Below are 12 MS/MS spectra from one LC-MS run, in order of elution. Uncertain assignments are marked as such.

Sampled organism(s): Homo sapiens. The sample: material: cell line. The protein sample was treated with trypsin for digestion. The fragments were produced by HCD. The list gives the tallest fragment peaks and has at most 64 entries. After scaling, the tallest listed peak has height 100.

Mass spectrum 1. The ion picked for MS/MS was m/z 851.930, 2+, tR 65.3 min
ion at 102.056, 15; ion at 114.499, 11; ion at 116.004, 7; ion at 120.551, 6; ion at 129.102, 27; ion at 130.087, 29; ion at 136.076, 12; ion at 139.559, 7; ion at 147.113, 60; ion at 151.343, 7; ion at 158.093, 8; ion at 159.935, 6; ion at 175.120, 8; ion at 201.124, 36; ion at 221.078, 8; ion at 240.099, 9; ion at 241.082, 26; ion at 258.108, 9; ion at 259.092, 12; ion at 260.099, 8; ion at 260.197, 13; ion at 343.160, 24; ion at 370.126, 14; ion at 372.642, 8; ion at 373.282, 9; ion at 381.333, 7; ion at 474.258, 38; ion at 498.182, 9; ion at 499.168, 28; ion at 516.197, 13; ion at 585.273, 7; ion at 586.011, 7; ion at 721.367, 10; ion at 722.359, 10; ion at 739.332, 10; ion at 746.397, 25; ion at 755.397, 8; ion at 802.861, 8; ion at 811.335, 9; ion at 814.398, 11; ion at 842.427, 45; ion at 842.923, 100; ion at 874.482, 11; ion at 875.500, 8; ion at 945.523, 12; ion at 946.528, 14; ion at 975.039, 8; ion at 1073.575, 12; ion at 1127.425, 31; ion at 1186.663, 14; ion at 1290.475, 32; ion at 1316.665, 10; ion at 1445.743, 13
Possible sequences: {"QEEELQAKDEELLK at M+1": "high"}
Mods: none
Theoretical neutral mass: 1700.8469 Da
From protein: Myosin-10 (MYH10, P35580)
Position in protein: 850-863
Fragment ions:
y1 147.113
y2 260.197
y3 373.282
y6 746.397
y7 874.482
y8 945.523
y9 1073.575
y10 1186.663
b2 258.108
b4 516.197
y1-18 129.102
y1-17 130.087
b2-18 240.099
b2-17 241.082
b3-17 370.126
b4-18 498.182
b4-17 499.168
b6-18 739.332
b7-17 811.335
precursor-18^2+ 842.427
precursor-17^2+ 842.923
int(EE) 259.092
E immonium 102.056
y8 isotope 946.528

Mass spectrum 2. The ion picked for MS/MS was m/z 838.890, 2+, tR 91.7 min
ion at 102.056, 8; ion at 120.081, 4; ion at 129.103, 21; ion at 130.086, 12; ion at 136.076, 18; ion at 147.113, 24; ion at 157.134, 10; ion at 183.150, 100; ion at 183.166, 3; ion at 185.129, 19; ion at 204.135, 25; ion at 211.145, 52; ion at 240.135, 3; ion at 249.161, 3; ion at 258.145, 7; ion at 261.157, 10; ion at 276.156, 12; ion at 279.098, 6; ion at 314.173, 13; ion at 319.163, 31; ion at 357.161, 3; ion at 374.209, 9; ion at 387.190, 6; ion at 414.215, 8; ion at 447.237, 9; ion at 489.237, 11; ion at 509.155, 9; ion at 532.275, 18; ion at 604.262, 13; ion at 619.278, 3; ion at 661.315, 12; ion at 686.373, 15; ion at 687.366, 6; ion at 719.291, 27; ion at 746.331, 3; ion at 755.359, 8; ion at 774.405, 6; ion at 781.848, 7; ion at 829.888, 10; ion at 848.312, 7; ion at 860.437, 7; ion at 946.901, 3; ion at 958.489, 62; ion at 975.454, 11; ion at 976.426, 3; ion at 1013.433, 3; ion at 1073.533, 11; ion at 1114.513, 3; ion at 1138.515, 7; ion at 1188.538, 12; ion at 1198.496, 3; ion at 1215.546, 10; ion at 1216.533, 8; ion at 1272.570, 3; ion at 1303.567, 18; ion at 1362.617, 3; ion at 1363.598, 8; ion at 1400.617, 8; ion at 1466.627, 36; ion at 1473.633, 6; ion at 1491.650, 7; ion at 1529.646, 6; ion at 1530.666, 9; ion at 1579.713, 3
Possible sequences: {"PIYDDDPSLEGGVN[Deamidated]GK": "very high"}
Mods: deamidation on N14
Theoretical neutral mass: 1675.7577 Da
From protein: DNA (cytosine-5)-methyltransferase 1 (DNMT1, P26358)
Position in protein: 441-456
Fragment ions:
y1 147.113
y2 204.135
y3 319.163
y6 532.275
y7 661.315
y8 774.405
y10 958.489
y12 1188.538
y13 1303.567
y14 1466.627
y15 1579.713
b2 211.145
b3 374.209
b4 489.237
b5 604.262
b6 719.291
b14 1473.633
b15 1530.666
y1-18 129.103
y1-17 130.086
y15-17^2+ 781.848
a2 183.150
precursor-18^2+ 829.888
int(YD) 279.098
int(SLEG) 387.190
int(YDDD) 509.155
E immonium 102.056
Y immonium 136.076
Likely also present: QC[Carbamidomethyl]LEDSDAGASNEYDSSPAAWNK/3 at m/z 839.02, with y2 261.157, y3 447.237, b7 848.312, y9 975.454, y10 1138.515

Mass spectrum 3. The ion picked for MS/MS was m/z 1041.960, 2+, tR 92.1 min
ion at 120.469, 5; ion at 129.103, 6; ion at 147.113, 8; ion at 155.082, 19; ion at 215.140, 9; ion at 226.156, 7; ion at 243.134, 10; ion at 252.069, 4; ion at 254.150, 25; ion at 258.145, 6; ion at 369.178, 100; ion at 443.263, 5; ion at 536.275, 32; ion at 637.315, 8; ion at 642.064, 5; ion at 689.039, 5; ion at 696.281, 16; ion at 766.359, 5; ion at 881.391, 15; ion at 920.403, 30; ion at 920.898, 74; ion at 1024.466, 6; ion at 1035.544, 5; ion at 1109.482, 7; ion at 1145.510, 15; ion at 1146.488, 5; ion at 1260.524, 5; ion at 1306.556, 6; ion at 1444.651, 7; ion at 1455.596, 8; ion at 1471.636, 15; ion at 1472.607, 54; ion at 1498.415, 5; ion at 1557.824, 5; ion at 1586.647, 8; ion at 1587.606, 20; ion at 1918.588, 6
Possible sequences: {"IEPGVDPDDTYN[Deamidated]ETPYEK": "very high"}
Mods: deamidation on N12
Theoretical neutral mass: 2081.8953 Da
From protein: Aminopeptidase B (RNPEP, Q9H4A4)
Position in protein: 399-416
Fragment ions:
y1 147.113
y4 536.275
y5 637.315
y6 766.359
y7 881.391
y9 1145.510
y10 1260.524
y12 1472.607
y13 1587.606
y16^2+ 920.898
b2 243.134
y1-18 129.103
y2-18 258.145
y12-17 1455.596
b9-18 920.403
a2 215.140
int(PG) 155.082
int(PGV) 254.150
int(PGVD) 369.178

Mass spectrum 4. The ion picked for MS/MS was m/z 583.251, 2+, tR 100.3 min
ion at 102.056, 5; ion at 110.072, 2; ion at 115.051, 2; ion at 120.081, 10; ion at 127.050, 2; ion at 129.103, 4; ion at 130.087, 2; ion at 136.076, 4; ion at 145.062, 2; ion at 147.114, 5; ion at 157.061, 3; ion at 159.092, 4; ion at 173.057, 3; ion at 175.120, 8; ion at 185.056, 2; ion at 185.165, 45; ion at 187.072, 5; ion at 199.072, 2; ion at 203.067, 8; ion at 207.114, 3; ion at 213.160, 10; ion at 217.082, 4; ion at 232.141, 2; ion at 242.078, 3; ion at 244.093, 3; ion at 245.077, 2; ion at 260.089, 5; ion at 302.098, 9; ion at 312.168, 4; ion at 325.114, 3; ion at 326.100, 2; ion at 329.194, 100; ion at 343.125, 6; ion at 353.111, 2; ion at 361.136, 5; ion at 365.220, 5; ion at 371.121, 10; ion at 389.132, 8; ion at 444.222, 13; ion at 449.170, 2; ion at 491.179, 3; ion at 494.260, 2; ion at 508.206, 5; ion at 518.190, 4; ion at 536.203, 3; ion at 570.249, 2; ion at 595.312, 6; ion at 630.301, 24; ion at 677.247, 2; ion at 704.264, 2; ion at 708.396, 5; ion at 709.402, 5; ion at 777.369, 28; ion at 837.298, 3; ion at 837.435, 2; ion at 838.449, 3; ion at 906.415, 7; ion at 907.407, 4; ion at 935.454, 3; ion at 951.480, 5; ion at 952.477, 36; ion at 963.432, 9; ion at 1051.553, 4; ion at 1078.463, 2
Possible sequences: {"SN[Deamidated]GEFWDPGR": "very high"}
Mods: deamidation on N2
Theoretical neutral mass: 1164.4836 Da
From protein: CD109 antigen (CD109, Q6YHK3)
Position in protein: 1023-1032
Fragment ions:
y1 175.120
y2 232.141
y3 329.194
y4 444.222
y5 630.301
y6 777.369
y7 906.415
y8 963.432
y9 1078.463
b2 203.067
b3 260.089
b4 389.132
b5 536.203
y3-17 312.168
b2-18 185.056
b3-18 242.078
b4-18 371.121
b5-18 518.190
b6-18 704.264
a4 361.136
a5 508.206
int(N[Deamidated]G-28) 145.062
int(N[Deamidated]G) 173.057
int(GE) 187.072
int(N[Deamidated]GE) 302.098
int(N[Deamidated]GEF) 449.170
E immonium 102.056
F immonium 120.081
W immonium 159.092

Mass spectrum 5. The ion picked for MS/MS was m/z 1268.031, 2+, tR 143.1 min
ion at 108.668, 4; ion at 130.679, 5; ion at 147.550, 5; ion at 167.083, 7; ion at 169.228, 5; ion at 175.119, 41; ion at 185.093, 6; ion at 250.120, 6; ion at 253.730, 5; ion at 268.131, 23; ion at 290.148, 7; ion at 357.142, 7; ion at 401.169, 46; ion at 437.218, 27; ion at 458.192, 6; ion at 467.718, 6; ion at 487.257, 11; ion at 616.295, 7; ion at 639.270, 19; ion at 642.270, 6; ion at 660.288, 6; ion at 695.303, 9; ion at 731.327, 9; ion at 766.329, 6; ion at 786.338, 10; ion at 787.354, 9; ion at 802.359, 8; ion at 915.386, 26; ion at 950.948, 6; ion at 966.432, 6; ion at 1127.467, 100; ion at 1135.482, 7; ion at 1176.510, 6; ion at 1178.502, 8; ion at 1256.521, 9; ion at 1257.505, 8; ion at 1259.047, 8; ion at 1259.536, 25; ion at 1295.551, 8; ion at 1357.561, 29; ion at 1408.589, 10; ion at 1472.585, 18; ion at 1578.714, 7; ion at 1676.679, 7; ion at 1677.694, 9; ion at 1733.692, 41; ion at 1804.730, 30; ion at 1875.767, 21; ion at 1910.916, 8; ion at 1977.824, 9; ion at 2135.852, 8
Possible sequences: {"PSTN[Deamidated]GTTAAGGFDTEPDEFSDFDR": "very high"}
Mods: deamidation on N4
Theoretical neutral mass: 2534.0357 Da
From protein: Epsin-1 (EPN1, Q9Y6I3)
Position in protein: 386-409
Fragment ions:
y1 175.119
y2 290.148
y3 437.218
y5 639.270
y6 786.338
y7 915.386
y9 1127.467
y10 1256.521
y11 1357.561
y12 1472.585
y14 1676.679
y15 1733.692
y16 1804.730
y17 1875.767
b2 185.093
b4 401.169
b5 458.192
b7 660.288
b8 731.327
b9 802.359
b13 1178.502
b15 1408.589
b2-18 167.083
b3-18 268.131
b7-18 642.270
y14 isotope 1677.694

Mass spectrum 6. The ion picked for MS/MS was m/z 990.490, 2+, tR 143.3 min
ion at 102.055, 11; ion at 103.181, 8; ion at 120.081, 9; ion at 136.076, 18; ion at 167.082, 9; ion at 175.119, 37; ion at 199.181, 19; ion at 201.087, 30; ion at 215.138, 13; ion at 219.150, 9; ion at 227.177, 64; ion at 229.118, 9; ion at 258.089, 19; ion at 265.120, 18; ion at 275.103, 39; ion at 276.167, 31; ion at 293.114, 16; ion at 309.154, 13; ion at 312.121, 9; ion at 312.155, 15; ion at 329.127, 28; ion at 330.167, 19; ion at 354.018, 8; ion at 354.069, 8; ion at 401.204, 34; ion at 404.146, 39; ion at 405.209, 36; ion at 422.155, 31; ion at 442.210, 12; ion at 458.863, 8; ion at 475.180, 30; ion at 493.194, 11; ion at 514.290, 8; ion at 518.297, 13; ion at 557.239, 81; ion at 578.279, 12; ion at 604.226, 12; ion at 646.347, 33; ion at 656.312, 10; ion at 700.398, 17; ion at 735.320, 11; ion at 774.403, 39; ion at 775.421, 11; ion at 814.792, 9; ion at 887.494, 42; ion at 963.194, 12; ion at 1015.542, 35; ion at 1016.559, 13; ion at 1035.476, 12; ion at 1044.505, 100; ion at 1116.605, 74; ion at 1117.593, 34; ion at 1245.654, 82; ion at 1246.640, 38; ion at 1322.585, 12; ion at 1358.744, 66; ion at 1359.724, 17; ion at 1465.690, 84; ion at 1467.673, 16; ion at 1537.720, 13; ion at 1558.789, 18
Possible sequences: {"EYEAELETQLQQIETR": "high"}
Mods: none
Theoretical neutral mass: 1978.9484 Da
From protein: Nuclear distribution protein nudE homolog 1 (NDE1, Q9NXR1)
Position in protein: 45-60
Fragment ions:
y1 175.119
y2 276.167
y3 405.209
y4 518.297
y5 646.347
y6 774.403
y7 887.494
y8 1015.542
y9 1116.605
y10 1245.654
y11 1358.744
y13 1558.789
b2 293.114
b3 422.155
b4 493.194
b6 735.320
b2-18 275.103
b3-18 404.146
b4-18 475.180
b5-18 604.226
a1 102.055
a2 265.120
int(EA) 201.087
Y immonium 136.076

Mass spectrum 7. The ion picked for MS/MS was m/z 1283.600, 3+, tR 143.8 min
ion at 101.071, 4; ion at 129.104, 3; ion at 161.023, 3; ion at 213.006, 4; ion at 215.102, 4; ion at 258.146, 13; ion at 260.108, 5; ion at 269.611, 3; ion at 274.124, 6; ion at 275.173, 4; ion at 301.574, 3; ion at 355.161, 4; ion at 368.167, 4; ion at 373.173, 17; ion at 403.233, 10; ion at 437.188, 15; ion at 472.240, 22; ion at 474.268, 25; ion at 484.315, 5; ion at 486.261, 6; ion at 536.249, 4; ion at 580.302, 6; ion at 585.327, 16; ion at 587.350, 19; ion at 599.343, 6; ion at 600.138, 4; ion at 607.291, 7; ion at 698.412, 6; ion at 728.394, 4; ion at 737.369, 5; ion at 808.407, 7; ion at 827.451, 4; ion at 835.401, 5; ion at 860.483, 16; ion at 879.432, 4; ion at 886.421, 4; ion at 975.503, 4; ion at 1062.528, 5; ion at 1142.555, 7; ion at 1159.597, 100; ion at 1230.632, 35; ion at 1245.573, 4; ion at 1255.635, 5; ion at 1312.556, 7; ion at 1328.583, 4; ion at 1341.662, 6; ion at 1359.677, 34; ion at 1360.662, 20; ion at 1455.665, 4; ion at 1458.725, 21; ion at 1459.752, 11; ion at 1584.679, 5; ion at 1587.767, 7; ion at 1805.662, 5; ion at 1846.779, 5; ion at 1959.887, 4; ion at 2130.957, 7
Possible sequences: {"VDTGVILEEGELKDDGEDSEMQ[Deamidated]VEAPSDSSVIAQQK": "high", "VDTGVILEEGELKDDGEDSEMQVEAPSDSSVIAQQK at M+1": "very low"}
A deamidated peptide is hard to tell from a heavier isotope of the unmodified one.
Mods: deamidation on Q22
Theoretical neutral mass: 3847.7681 Da
From protein: Cleavage and polyadenylation specificity factor subunit 2 (CPSF2, Q9P2I0)
Position in protein: 642-677
Fragment ions for the first candidate:
y2 275.173
y3 403.233
y4 474.268
y5 587.350
y8 860.483
y9 975.503
y10 1062.528
y11 1159.597
y11^2+ 580.302
y12 1230.632
y13 1359.677
y14 1458.725
y15 1587.767
b2 215.102
b4 373.173
b5 472.240
b6 585.327
b7 698.412
b8 827.451
b11 1142.555
b12 1255.635
b20 2130.957
b23^2+ 1245.573
y1-18 129.104
y2-17 258.146
y13-18 1341.662
b4-18 355.161
Q immonium 101.071

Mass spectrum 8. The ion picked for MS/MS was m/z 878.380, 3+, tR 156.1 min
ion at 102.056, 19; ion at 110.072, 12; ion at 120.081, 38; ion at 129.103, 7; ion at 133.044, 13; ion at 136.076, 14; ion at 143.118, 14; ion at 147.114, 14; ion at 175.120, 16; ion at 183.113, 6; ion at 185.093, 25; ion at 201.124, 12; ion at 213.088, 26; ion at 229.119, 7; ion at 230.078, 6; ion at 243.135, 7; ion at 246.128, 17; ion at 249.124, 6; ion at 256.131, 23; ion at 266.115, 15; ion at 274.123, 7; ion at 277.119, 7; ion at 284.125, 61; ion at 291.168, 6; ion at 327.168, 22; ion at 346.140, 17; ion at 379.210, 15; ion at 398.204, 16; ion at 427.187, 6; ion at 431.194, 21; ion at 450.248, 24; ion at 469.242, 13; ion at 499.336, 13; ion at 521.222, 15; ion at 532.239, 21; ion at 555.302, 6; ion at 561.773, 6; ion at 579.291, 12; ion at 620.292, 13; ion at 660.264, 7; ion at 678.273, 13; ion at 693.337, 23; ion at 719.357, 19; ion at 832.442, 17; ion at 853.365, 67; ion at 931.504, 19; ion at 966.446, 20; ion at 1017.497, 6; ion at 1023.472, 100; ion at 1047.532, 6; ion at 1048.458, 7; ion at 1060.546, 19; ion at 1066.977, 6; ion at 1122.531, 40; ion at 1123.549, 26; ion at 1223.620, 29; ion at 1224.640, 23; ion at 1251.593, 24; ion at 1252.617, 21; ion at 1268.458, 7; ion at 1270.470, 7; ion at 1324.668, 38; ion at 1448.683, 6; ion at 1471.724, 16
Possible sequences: {"ESFEGQMTEDN[Deamidated]IEVGIC[Carbamidomethyl]NEAGFR": "moderate", "ESFEGQMTEDNIEVGIC[Carbamidomethyl]NEAGFR at M+1": "very low"}
A deamidated peptide is hard to tell from a heavier isotope of the unmodified one.
From protein: Proteasome subunit alpha type-2 (PSMA2, P25787)
Position in protein: 197-219
Fragment ions for the first candidate:
y1 175.120
y3 379.210
y4 450.248
y5 579.291
y6 693.337
y7 853.365
y7^2+ 427.187
y8 966.446
y9 1023.472
y10 1122.531
y10^2+ 561.773
y11 1251.593
b6 678.273
b3-18 346.140
b6-18 660.264
a1 102.056
F immonium 120.081
C(cam) immonium 133.044

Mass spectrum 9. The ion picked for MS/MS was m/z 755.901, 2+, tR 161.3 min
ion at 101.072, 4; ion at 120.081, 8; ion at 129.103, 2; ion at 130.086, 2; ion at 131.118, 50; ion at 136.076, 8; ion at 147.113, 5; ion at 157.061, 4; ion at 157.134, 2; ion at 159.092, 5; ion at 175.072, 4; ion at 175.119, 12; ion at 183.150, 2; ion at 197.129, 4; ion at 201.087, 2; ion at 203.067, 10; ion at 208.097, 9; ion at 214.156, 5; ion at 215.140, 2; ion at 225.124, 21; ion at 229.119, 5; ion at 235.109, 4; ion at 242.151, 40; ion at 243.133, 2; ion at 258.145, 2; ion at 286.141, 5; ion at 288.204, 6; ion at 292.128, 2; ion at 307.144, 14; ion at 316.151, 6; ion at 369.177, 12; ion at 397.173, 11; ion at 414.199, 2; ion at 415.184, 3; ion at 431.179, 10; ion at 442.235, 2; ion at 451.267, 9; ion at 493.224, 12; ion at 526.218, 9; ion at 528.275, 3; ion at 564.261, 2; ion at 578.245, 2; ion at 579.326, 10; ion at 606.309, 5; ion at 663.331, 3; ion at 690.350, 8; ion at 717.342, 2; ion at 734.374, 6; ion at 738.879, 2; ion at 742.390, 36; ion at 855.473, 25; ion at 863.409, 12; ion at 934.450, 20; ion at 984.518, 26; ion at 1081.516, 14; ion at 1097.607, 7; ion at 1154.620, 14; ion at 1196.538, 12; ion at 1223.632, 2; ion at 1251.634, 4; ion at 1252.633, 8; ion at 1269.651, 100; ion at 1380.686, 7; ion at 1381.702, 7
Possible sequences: {"LQN[Deamidated]GLEIYQYLR": "very high"}
Mods: deamidation on N3
Theoretical neutral mass: 1509.7827 Da
From protein: TBC1 domain family member 2A (TBC1D2, Q9BYX2)
Position in protein: 839-850
Fragment ions:
y1 175.119
y2 288.204
y3 451.267
y4 579.326
y5 742.390
y6 855.473
y7 984.518
y8 1097.607
y9 1154.620
y10 1269.651
b2 242.151
b4 414.199
y10-18 1251.634
y10-17 1252.633
y11-17 1380.686
y11-18^2+ 690.350
b2-17 225.124
b4-17 397.173
a2 214.156
int(LE-28) 215.140
int(LE) 243.133
int(N[Deamidated]GL) 286.141
int(YQ) 292.128
int(N[Deamidated]GLE) 415.184
Q immonium 101.072
Y immonium 136.076

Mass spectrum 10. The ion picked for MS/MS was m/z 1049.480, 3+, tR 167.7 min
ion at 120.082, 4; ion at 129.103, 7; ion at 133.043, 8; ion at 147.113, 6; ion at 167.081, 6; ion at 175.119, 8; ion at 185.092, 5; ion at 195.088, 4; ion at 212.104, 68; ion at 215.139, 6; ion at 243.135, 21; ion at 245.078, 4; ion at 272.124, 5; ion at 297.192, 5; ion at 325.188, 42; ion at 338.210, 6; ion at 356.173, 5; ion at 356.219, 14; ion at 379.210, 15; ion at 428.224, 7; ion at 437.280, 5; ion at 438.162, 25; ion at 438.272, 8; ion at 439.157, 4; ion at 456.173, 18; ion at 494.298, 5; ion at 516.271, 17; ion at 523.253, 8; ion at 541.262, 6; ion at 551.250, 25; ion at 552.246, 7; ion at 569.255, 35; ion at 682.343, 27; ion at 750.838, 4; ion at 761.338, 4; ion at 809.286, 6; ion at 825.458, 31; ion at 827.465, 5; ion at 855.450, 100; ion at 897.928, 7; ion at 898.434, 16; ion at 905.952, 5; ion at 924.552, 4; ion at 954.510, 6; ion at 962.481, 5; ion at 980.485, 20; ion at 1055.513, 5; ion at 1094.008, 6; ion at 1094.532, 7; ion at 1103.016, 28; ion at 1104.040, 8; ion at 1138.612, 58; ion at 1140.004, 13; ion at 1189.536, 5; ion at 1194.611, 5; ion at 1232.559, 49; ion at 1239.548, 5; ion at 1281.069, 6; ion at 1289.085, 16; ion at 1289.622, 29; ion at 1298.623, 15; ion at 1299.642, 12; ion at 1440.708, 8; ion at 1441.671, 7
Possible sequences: {"EDPNLISVN[Deamidated]NFEDC[Carbamidomethyl]SLC[Carbamidomethyl]PSVPIEHGFR": "low", "EDPNLISVNN[Deamidated]FEDC[Carbamidomethyl]SLC[Carbamidomethyl]PSVPIEHGFR": "low"}
The fragments leave the site open.
From protein: Protein TASOR (TASOR, Q9UK61)
Position in protein: 873-899
Fragment ions for the first candidate:
y1 175.119
y3 379.210
y4 516.271
y7 855.450
y7^2+ 428.224
y8 954.510
y10 1138.612
y11 1298.623
y19^2+ 1140.004
y20^2+ 1189.536
b2 245.078
b4 456.173
b5 569.255
b6 682.343
y22-17^2+ 1281.069
b4-18 438.162
b5-18 551.250
a5 541.262
int(PS-18) 167.081
int(PS) 185.092
int(HG) 195.088
int(PN) 212.104
int(IE-28) 215.139
int(IE) 243.135
int(PNL) 325.188
int(PNLI) 438.272
int(PSVPI) 494.298
F immonium 120.082
C(cam) immonium 133.043

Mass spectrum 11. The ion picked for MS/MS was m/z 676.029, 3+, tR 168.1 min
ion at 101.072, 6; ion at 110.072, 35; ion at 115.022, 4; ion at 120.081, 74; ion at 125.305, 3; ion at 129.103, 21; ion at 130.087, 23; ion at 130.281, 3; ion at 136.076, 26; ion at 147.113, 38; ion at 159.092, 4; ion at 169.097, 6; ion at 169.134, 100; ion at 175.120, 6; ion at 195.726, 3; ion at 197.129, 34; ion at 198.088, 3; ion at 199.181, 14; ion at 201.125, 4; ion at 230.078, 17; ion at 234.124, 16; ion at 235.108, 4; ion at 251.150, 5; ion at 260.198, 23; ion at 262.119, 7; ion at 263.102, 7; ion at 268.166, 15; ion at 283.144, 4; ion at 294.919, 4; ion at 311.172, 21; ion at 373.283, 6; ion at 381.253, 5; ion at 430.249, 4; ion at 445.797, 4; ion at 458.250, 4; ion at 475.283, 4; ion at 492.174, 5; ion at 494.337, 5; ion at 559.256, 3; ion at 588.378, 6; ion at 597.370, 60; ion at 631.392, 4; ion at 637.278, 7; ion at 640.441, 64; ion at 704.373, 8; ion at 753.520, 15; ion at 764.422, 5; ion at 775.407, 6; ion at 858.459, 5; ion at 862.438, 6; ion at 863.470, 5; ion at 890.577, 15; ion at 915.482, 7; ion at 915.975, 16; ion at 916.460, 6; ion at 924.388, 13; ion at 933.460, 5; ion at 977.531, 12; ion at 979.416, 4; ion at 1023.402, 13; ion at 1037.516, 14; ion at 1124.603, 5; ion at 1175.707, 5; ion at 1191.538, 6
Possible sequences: {"PVNFDDYGDIHIPAVILK": "very high"}
Mods: none
Theoretical neutral mass: 2025.0571 Da
From protein: Rho GTPase-activating protein 8 (ARHGAP8, P85298)
Position in protein: 283-300
Fragment ions:
y1 147.113
y2 260.198
y3 373.283
y6 640.441
y7 753.520
y8 890.577
y8^2+ 445.797
y11 1175.707
y15^2+ 858.459
y16^2+ 915.482
b2 197.129
b3 311.172
b9 1023.402
b11^2+ 637.278
y1-18 129.103
y1-17 130.087
a2 169.134
int(PA) 169.097
int(NF-28) 234.124
int(FD-28) 235.108
int(IH) 251.150
int(NF) 262.119
int(FD) 263.102
int(PAV) 268.166
int(IPAV) 381.253
int(NFDD) 492.174
int(PAVIL) 494.337
H immonium 110.072
F immonium 120.081
Y immonium 136.076

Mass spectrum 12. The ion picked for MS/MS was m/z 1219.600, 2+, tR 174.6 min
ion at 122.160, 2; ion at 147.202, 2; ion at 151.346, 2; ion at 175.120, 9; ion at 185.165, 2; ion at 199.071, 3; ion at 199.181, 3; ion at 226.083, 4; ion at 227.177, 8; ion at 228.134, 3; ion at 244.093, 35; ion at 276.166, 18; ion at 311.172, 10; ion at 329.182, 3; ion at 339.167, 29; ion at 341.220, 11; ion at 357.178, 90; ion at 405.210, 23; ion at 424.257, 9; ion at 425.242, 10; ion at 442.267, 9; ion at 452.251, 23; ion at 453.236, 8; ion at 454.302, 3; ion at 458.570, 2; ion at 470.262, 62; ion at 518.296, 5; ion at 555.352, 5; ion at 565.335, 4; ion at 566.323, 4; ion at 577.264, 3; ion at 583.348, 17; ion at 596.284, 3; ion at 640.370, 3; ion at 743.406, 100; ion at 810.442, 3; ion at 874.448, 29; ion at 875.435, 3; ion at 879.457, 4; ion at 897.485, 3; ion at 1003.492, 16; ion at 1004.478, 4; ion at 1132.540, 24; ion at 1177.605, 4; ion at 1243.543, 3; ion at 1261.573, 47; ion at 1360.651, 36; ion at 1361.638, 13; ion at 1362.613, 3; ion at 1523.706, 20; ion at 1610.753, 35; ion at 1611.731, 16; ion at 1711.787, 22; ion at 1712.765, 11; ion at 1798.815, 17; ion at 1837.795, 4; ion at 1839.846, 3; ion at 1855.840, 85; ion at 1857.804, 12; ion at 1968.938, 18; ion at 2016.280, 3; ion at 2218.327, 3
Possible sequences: {"ENLLIGSTSYVEEEMPQIETR": "very high"}
Mods: none
Theoretical neutral mass: 2437.1683 Da
From protein: Protein ECT2 (ECT2, Q9H8V3)
Position in protein: 32-52
Fragment ions:
y1 175.120
y2 276.166
y3 405.210
y4 518.296
y6 743.406
y7 874.448
y8 1003.492
y9 1132.540
y10 1261.573
y11 1360.651
y12 1523.706
y13 1610.753
y14 1711.787
y15 1798.815
y16 1855.840
y17 1968.938
b2 244.093
b3 357.178
b4 470.262
b5 583.348
b6 640.370
b11 1177.605
b2-18 226.083
b3-18 339.167
b4-18 452.251
b4-17 453.236
b5-18 565.335
b5-17 566.323
b8-18 810.442
a3 329.182
a4 442.267
a5 555.352
int(LL-28) 199.181
int(LL) 227.177
int(NL) 228.134
int(NLL) 341.220
int(NLLI) 454.302